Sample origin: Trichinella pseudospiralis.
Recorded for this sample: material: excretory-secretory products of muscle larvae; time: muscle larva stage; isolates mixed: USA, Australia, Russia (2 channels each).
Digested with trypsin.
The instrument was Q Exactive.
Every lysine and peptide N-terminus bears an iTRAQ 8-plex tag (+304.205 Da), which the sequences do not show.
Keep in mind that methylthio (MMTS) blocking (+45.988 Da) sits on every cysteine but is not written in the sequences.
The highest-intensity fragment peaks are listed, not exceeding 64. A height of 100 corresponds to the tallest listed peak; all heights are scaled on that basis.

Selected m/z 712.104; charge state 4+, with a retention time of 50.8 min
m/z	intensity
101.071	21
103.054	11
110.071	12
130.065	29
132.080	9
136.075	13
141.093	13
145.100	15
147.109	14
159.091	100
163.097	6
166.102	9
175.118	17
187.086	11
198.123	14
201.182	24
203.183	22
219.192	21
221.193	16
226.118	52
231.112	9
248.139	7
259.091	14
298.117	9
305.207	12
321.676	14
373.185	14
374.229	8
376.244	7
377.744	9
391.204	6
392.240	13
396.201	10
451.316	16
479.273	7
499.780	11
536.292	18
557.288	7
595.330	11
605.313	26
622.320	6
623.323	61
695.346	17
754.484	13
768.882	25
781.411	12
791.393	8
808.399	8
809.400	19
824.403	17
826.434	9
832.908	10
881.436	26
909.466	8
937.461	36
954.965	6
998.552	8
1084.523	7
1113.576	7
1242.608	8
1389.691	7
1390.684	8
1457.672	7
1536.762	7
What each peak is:
| m/z | ion |
|---|---|
| 101.071 | imm Q |
| 159.091 | imm W |
| 175.118 | y1 |
| 198.123 | internal PQ-CO |
| 226.118 | internal PQ |
| 373.185 | internal QFP |
| 377.744 | y3++ |
| 392.240 | b1 |
| 479.273 | b2 |
| 499.780 | y5++ |
| 536.292 | b3 |
| 557.288 | y6++ |
| 595.330 | a4 |
| 605.313 | b4-H2O |
| 623.323 | b4 |
| 695.346 | y8++ |
| 754.484 | y3 |
| 768.882 | y9++ |
| 781.411 | a5 |
| 791.393 | b5-H2O |
| 809.400 | b5 |
| 824.403 | y10-NH3++ |
| 832.908 | y10++ |
| 881.436 | y11++ |
| 909.466 | a6 |
| 937.461 | b6 |
| 954.965 | y12++ |
| 998.552 | y5 |
| 1084.523 | b7 |
| 1113.576 | y6 |
| 1242.608 | y7 |
| 1389.691 | y8 |
| 1390.684 | y8 isotope |
| 1536.762 | y9 |
Proposed sequence: SSGSWQFPQFFEDEDFKR (0.99)
PTMs: only the fixed ones
Molecular formula: C117[13C]14H185N31[15N]2O38
Precursor neutral mass: 2844.387 Da